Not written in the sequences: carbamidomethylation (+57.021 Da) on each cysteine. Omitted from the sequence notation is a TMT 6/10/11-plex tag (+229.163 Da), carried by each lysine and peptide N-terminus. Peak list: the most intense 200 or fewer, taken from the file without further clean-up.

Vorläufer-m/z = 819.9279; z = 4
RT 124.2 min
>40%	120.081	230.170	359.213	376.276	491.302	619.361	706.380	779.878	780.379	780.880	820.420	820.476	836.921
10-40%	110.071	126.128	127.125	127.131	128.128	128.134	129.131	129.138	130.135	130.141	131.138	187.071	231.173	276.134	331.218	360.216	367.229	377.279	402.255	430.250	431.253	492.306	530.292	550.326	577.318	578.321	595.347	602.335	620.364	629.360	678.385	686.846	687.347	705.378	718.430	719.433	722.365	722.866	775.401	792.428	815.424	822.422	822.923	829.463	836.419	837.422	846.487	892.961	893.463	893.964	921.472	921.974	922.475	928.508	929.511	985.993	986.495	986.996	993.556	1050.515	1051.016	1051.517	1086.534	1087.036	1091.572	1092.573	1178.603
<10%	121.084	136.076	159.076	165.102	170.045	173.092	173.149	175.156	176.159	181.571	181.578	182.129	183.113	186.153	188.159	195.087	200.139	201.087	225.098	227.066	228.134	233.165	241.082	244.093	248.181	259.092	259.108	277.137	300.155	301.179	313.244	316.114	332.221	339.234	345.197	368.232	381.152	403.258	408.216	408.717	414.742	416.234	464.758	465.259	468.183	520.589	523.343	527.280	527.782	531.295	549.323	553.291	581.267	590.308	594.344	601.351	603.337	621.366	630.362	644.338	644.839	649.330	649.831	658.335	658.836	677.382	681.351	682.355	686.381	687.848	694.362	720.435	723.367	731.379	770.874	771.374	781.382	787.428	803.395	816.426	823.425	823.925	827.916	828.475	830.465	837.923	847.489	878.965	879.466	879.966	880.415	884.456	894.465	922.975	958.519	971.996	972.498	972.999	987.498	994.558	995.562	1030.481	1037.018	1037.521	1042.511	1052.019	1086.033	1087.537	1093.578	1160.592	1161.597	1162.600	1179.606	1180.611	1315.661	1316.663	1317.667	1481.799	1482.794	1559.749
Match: HYVGELYSHGADLLGEEAIFQVQDK
Est. probability: 99%
Lower-ranked matches: none close
Calculated mass: 3275.6868 Da
Precursor mass error: -1.3 ppm
Share of listed intensity explained: 71%
Bond coverage: 24 of 24
From protein: Rab3 GTPase-activating protein non-catalytic subunit (Rab3gap2, Q8BMG7)
Taxon: Mus musculus
Order taken from the database: none
Peak labels:
H immonium	110.071
F immonium	120.081
F immonium 13C	121.084
reporter ion	126.128
reporter ion	127.125
reporter ion	127.131
reporter ion	128.128
reporter ion	128.134
reporter ion	129.131
reporter ion	129.138
reporter ion	130.135
reporter ion	130.141
reporter ion	131.138
Y immonium	136.076
GE-CO internal	159.076
EA-CO internal	173.092
GE internal	187.071
HG internal	195.087
QV-CO internal	200.139
EA internal	201.087
SH internal	225.098
QV internal	228.134
intact tag	230.170
intact tag 13C	231.173
EE-H2O internal	241.082
QD internal	244.093
EE internal	259.092
FQ internal	276.134
FQ internal 13C	277.137
GEL internal	300.155
y3-H2O²⁺	301.179
GEE internal	316.114
a1	339.234
b1	367.229
b1 13C	368.232
y1	376.276
y1 13C	377.279
HGAD internal	381.152
b5²⁺	408.216
b5²⁺ 13C	408.717
y5-H2O²⁺	414.742
b6²⁺	464.758
b6²⁺ 13C	465.259
y2	491.302
y2 13C	492.306
b2	530.292
b2 13C	531.295
y3-H2O	601.351
y3-NH3	602.335
y3-NH3 13C	603.337
y3	619.361
y3 13C	620.364
y3 13C2	621.366
b3	629.360
b3 13C	630.362
b9-H2O²⁺	649.330
b9-H2O²⁺ 13C	649.831
b9²⁺	658.335
b9²⁺ 13C	658.836
b4	686.381
b10²⁺	686.846
b10²⁺ 13C	687.347
b10²⁺ 13C2	687.848
y4	718.430
y4 13C	719.433
y4 13C2	720.435
b11²⁺	722.365
b11²⁺ 13C	722.866
b11²⁺ 13C2	723.367
b12-H2O²⁺	770.874
b12-H2O²⁺ 13C	771.374
b12²⁺	779.878
b12²⁺ 13C	780.379
b12²⁺ 13C2	780.880
b12²⁺ 13C3	781.382
a5	787.428
b5	815.424
b5 13C	816.426
y5-H2O	828.475
y5-NH3	829.463
y5-NH3 13C	830.465
b13²⁺	836.419
b13²⁺ 13C	836.921
b13²⁺ 13C2	837.422
b13²⁺ 13C3	837.923
y5	846.487
y5 13C	847.489
b14²⁺	892.961
b14²⁺ 13C	893.463
b14²⁺ 13C2	893.964
b14²⁺ 13C3	894.465
b15²⁺	921.472
b15²⁺ 13C	921.974
b15²⁺ 13C2	922.475
b15²⁺ 13C3	922.975
b6	928.508
b6 13C	929.511
b16²⁺	985.993
b16²⁺ 13C	986.495
b16²⁺ 13C2	986.996
b16²⁺ 13C3	987.498
y6	993.556
y6 13C	994.558
y6 13C2	995.562
b17²⁺	1050.515
b17²⁺ 13C	1051.016
b17²⁺ 13C2	1051.517
b17²⁺ 13C3	1052.019
b18²⁺	1086.033
b7	1091.572
b7 13C	1092.573
b7 13C2	1093.578
b8-H2O	1160.592
b8-H2O 13C	1161.597
b8-H2O 13C2	1162.600
b8	1178.603
b8 13C	1179.606
b8 13C2	1180.611
b9	1315.661
b9 13C	1316.663
b9 13C2	1317.667

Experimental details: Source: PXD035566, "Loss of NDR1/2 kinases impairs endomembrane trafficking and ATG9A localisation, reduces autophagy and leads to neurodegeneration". Sample organism: Mus musculus. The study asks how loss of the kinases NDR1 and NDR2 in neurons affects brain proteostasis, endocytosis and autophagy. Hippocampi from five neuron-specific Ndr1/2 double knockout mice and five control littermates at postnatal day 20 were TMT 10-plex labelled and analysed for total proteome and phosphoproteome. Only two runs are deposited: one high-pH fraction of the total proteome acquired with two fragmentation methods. Sample details: strain: C57BL/6J background; material: hippocampus; time: postnatal day 20; extract: total proteome (phospho-enrichment flow-through), high-pH reversed-phase fraction; tmt mix: 5 control and 5 Ndr1/2 double knockout hippocampi; fraction: high-pH fraction 4. The digest was prepared with trypsin. Fragmentation: HCD; instrument: Orbitrap Eclipse.